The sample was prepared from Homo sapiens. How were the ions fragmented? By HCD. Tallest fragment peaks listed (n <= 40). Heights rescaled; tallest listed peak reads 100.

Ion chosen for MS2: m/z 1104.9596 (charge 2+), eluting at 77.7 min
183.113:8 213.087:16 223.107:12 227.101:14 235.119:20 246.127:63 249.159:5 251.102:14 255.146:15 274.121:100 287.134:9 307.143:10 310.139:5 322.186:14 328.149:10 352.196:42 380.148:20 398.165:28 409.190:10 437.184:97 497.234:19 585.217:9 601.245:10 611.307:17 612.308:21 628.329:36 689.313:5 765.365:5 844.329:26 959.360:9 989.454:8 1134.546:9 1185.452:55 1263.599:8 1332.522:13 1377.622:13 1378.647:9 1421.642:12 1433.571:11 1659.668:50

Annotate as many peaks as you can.
y2 +C(+57.02)K = 307.143; y4 +YM = 601.245; y7 +GGE = 844.329; y8 +D = 959.360; y10 +PE = 1185.452; y11 +F = 1332.522; y12 +T = 1433.571; y14 +PE = 1659.668; b2 +C(+57.02)L = 274.121; b3 +Y = 437.184; a2 = 246.127; a3 = 409.190; int(PE) = 227.101; int(PET-18) = 310.139; int(PET) = 328.149; int(PEDGGE) = 585.217

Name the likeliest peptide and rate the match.
C(+57.02)LYLPETFPEDGGEYMC(+57.02)K
Posterior probability: 0.90